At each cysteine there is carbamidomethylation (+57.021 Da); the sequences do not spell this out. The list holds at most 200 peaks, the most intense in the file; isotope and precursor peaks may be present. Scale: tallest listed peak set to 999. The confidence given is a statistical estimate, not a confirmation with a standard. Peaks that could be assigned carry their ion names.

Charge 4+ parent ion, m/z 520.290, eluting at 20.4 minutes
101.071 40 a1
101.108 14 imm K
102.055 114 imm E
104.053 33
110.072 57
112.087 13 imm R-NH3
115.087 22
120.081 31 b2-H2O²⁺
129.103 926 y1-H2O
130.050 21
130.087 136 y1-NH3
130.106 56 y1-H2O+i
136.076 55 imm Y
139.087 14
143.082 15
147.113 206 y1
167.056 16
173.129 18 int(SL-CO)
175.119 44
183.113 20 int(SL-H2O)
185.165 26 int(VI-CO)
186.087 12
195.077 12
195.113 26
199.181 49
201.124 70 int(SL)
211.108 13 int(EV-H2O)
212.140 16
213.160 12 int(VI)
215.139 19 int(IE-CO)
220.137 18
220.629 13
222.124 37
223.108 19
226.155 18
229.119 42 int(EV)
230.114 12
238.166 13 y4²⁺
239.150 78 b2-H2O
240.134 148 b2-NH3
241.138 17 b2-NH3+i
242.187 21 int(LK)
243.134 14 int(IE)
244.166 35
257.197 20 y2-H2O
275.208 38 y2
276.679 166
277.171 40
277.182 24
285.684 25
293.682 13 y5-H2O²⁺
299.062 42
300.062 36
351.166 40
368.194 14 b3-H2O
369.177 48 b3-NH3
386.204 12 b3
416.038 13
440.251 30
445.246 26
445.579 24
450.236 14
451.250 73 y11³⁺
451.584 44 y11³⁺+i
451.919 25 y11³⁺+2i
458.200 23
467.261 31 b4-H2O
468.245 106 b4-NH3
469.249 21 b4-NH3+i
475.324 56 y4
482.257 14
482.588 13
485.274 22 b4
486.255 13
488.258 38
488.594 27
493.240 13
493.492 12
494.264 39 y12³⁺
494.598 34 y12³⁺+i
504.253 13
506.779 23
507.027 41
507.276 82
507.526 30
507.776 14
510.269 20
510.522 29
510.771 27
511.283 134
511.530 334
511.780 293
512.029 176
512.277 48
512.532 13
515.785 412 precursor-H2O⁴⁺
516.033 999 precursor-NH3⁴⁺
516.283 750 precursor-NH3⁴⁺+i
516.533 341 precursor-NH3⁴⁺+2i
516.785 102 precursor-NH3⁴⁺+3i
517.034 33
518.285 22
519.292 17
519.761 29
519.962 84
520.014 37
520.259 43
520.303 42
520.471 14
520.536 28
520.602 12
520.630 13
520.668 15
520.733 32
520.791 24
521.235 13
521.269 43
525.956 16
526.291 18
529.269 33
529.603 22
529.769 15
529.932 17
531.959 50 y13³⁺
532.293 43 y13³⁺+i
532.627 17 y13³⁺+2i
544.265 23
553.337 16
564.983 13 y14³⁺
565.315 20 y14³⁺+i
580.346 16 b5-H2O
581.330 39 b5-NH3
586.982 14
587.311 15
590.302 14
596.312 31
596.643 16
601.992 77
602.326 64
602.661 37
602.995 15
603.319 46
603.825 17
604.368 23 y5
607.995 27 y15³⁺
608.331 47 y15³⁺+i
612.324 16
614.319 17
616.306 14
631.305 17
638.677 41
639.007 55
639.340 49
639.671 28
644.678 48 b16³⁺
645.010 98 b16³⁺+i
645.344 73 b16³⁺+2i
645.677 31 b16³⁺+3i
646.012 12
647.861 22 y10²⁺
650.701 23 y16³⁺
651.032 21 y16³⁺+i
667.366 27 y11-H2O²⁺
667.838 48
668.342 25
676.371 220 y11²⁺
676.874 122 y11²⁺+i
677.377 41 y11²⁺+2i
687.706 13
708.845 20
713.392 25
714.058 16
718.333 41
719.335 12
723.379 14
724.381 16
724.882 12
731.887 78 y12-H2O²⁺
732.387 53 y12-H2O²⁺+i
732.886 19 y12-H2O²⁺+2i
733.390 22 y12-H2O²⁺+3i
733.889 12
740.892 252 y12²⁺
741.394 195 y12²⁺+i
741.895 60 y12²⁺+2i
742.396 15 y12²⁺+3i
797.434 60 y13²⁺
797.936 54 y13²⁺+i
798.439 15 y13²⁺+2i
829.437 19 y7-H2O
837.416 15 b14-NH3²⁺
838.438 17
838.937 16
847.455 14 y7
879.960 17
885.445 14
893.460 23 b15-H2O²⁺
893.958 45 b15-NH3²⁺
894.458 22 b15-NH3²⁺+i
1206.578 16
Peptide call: QKEVIEGYRKNEESLKK (confidence 90%)
PTMs: none
Chemical formula: C90H152N26O30
Theoretical neutral mass: 2077.1168 Da
Backbone bonds with an ion: 12 of 16
Protein's organism: Homo sapiens
Precursor neutral mass: 2077.131 Da
Order not shown by the fragments: Y8-K10, N11-E12, S14-L15

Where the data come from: Material from Homo sapiens was analysed. Experimental condition: strain: K562; material: cytoplasmic fraction; extract: total protein; method: nanoLC-MS/MS Q Exactive Plus, data-dependent; fraction: unfractionated. The sample was digested using trypsin. Fragmentation by HCD.